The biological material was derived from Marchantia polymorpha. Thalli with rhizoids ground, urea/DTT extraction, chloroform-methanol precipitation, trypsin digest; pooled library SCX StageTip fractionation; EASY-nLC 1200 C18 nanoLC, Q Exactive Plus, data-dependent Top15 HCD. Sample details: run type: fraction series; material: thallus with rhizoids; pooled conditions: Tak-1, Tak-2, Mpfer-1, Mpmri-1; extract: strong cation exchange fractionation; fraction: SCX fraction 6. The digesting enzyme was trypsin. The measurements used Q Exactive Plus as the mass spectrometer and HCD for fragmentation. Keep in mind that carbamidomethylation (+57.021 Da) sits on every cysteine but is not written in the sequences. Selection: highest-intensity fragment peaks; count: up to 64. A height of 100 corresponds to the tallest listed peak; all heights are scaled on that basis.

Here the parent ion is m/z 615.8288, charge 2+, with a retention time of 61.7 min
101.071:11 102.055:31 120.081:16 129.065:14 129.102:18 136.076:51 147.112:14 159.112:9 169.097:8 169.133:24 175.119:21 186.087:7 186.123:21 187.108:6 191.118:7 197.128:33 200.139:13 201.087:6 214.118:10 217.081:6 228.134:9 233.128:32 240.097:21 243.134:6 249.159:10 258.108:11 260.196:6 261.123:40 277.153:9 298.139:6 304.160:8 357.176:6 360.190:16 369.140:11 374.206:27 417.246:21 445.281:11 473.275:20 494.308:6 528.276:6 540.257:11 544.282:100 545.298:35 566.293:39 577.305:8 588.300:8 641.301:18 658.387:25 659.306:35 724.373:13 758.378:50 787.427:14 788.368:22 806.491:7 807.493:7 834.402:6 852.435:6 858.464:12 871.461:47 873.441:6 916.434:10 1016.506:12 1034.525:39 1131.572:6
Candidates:
  VPYLVDPNTGR	99%
PTMs: none; Molecular formula: C55H87N15O17; Explained intensity: 57%; Backbone bonds with an ion: 7 of 10; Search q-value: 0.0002; From protein: GST N-terminal domain-containing protein (Mp_6g02770, A0AAF6BMW2); Residues: 335-345; Precursor neutral mass: 1229.643 Da; Order taken from the database: P7-G10
Fragment matches: Y immonium = 136.076, a2 = 169.133, y1 = 175.119, b2 = 197.128, internal PY-28 = 233.128, internal YL-28 = 249.159, internal PY = 261.123, internal YL = 277.153, b3 = 360.190, internal PYL = 374.206, a4 = 445.281, b4 = 473.275, y5 = 544.282, y10^2 = 566.293, internal PYLVD = 588.300, y6-18 = 641.301, y6 = 659.306, y7 = 758.378, y8 = 871.461, y9-18 = 1016.506, y9 = 1034.525, y10 = 1131.572